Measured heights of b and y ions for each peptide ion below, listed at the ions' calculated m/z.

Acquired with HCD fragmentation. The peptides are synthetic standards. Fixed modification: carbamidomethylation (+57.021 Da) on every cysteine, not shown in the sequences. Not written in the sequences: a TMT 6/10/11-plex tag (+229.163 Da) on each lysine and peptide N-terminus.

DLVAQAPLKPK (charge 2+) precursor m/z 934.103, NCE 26
345.197 (Intensität 16) b1; 376.276 (Intensität 8) y1; 458.281 (Intensität 40) b2; 473.328 (Intensität 83) y2; 520.865 (Intensität 13) y5 2+; 556.384 (Intensität 9) y6 2+
557.350 (Intensität 47) b3; 620.413 (Intensität 5) y7 2+; 628.387 (Intensität 30) b4; 655.932 (Intensität 10) y8 2+; 697.942 (Intensität 35) b9 2+; 705.466 (Intensität 4) y9 2+
746.469 (Intensität 3) b10 2+; 756.445 (Intensität 52) b5; 762.008 (Intensität 27) y10 2+; 827.482 (Intensität 94) b6; 830.586 (Intensität 16) y3; 943.670 (Intensität 3) y4
1037.619 (Intensität 8) b8; 1040.723 (Intensität 100) y5; 1111.760 (Intensität 34) y6; 1239.819 (Intensität 20) y7; 1310.856 (Intensität 36) y8; 1394.877 (Intensität 45) b9
1409.924 (Intensität 10) y9; 1523.009 (Intensität 6) y10

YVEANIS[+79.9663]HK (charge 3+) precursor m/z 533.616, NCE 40
257.171 (Intensität 35) y2 2+; 340.670 (Intensität 3) y3 2+; 376.276 (Intensität 100) y1; 393.234 (Intensität 34) b1; 492.302 (Intensität 44) b2; 513.335 (Intensität 31) y2
603.808 (Intensität 2) y8 2+; 621.345 (Intensität 80) b3; 680.333 (Intensität 2) y3; 692.382 (Intensität 57) b4; 806.425 (Intensität 58) b5; 919.509 (Intensität 5) b6

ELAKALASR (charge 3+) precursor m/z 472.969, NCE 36
175.119 (Intensität 12) y1; 262.151 (Intensität 1) y2; 333.188 (Intensität 1) y3; 359.213 (Intensität 4) b1; 437.787 (Intensität 1) y6 2+; 446.272 (Intensität 1) y4
450.800 (Intensität 7) b4 2+; 472.297 (Intensität 7) b2; 473.306 (Intensität 100) y7 2+; 486.318 (Intensität 11) b5 2+; 517.309 (Intensität 2) y5; 529.848 (Intensität 6) y8 2+
542.860 (Intensität 9) b6 2+; 578.379 (Intensität 9) b7 2+; 621.895 (Intensität 8) b8 2+

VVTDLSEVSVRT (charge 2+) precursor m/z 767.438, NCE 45
276.167 (Intensität 11) y2; 329.239 (Intensität 100) b1; 375.235 (Intensität 8) y3; 428.307 (Intensität 34) b2; 462.267 (Intensität 7) y4; 529.355 (Intensität 11) b3
561.336 (Intensität 16) y5; 644.382 (Intensität 67) b4; 690.378 (Intensität 2) y6; 757.466 (Intensität 17) b5; 777.410 (Intensität 3) y7; 844.498 (Intensität 13) b6
890.494 (Intensität 16) y8; 973.540 (Intensität 11) b7; 1005.521 (Intensität 4) y9; 1072.609 (Intensität 2) b8; 1106.569 (Intensität 2) y10; 1159.641 (Intensität 1) b9
1205.637 (Intensität 3) y11

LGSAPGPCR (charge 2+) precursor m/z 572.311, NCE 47
175.119 (Intensität 100) y1; 343.254 (Intensität 27) b1; 400.276 (Intensität 26) b2; 432.202 (Intensität 12) y3; 487.308 (Intensität 88) b3; 558.345 (Intensität 85) b4
586.277 (Intensität 39) y5; 655.398 (Intensität 6) b5; 657.314 (Intensität 11) y6; 712.419 (Intensität 54) b6; 744.346 (Intensität 8) y7; 801.367 (Intensität 35) y8

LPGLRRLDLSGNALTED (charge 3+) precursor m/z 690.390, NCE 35
134.045 (Intensität 16) y1; 263.087 (Intensität 12) y2; 343.254 (Intensität 33) b1; 364.135 (Intensität 16) y3; 383.760 (Intensität 5) b5 2+; 461.811 (Intensität 11) b6 2+
575.867 (Intensität 100) b8 2+; 675.925 (Intensität 5) b10 2+; 761.457 (Intensität 58) b12 2+; 796.975 (Intensität 98) b13 2+; 853.517 (Intensität 44) b14 2+; 863.958 (Intensität 10) y16 2+
904.041 (Intensität 12) b15 2+

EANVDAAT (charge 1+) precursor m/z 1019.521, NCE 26
359.213 (Intensität 12) b1; 430.250 (Intensität 11) b2; 544.293 (Intensität 24) b3; 643.361 (Intensität 35) b4; 758.388 (Intensität 100) b5; 829.425 (Intensität 58) b6
900.462 (Intensität 86) b7

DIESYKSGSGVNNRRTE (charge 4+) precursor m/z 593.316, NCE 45
148.060 (Intensität 8) y1; 249.108 (Intensität 8) y2; 338.180 (Intensität 10) y5 2+; 345.197 (Intensität 100) b1; 395.202 (Intensität 5) y6 2+; 405.209 (Intensität 19) y3
458.281 (Intensität 63) b2; 545.273 (Intensität 8) y10 2+; 561.310 (Intensität 33) y4; 587.324 (Intensität 79) b3; 595.313 (Intensität 19) y14 3+; 597.842 (Intensität 45) b6 2+
638.327 (Intensität 6) y15 3+; 641.358 (Intensität 4) b7 2+; 656.018 (Intensität 8) b14 3+; 669.869 (Intensität 28) b8 2+; 674.356 (Intensität 69) b4; 675.353 (Intensität 27) y5
676.022 (Intensität 17) y16 3+; 713.385 (Intensität 22) b9 2+; 741.896 (Intensität 36) b10 2+; 791.430 (Intensität 7) b11 2+; 837.419 (Intensität 22) b5

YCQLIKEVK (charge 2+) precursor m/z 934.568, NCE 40
376.276 (Intensität 100) y1; 393.234 (Intensität 35) b1; 475.344 (Intensität 31) y2; 553.264 (Intensität 29) b2; 604.387 (Intensität 20) y3; 681.323 (Intensität 63) b3
794.407 (Intensität 73) b4; 907.491 (Intensität 42) b5; 961.645 (Intensität 41) y4; 1074.729 (Intensität 26) y5; 1187.813 (Intensität 12) y6; 1264.749 (Intensität 30) b6
1393.791 (Intensität 26) b7

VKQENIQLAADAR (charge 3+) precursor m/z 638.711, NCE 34
175.119 (Intensität 7) y1; 246.156 (Intensität 100) y2; 329.239 (Intensität 3) b1; 343.752 (Intensität 3) b2 2+; 361.183 (Intensität 1) y3; 407.781 (Intensität 3) b3 2+
432.220 (Intensität 1) y4; 472.302 (Intensität 8) b4 2+; 503.257 (Intensität 3) y5; 529.324 (Intensität 16) b5 2+; 585.866 (Intensität 10) b6 2+; 616.341 (Intensität 4) y6
649.895 (Intensität 26) b7 2+; 706.437 (Intensität 10) b8 2+; 741.956 (Intensität 6) b9 2+; 744.400 (Intensität 3) y7; 777.474 (Intensität 2) b10 2+; 793.447 (Intensität 2) y12 2+
834.988 (Intensität 22) b11 2+; 857.484 (Intensität 1) y8; 870.506 (Intensität 1) b12 2+; 971.527 (Intensität 1) y9

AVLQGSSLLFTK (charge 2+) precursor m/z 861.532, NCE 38
301.207 (Intensität 95) b1; 376.276 (Intensität 47) y1; 400.276 (Intensität 100) b2; 477.323 (Intensität 45) y2; 513.360 (Intensität 55) b3; 624.392 (Intensität 47) y3
641.418 (Intensität 35) b4; 698.440 (Intensität 13) b5; 737.476 (Intensität 25) y4; 785.472 (Intensität 13) b6; 850.560 (Intensität 8) y5; 872.504 (Intensität 20) b7
937.592 (Intensität 8) y6; 985.588 (Intensität 19) b8; 1024.624 (Intensität 7) y7; 1081.646 (Intensität 20) y8; 1098.672 (Intensität 18) b9; 1209.704 (Intensität 10) y9
1245.740 (Intensität 5) b10; 1322.788 (Intensität 8) y10; 1346.788 (Intensität 2) b11; 1421.857 (Intensität 3) y11

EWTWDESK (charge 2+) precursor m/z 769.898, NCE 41
359.213 (Intensität 100) b1; 376.276 (Intensität 20) y1; 463.308 (Intensität 29) y2; 545.292 (Intensität 33) b2; 592.350 (Intensität 28) y3; 646.340 (Intensität 27) b3
707.377 (Intensität 20) y4; 832.419 (Intensität 4) b4; 893.457 (Intensität 10) y5; 947.446 (Intensität 22) b5; 994.504 (Intensität 7) y6; 1076.489 (Intensität 5) b6
1180.584 (Intensität 4) y7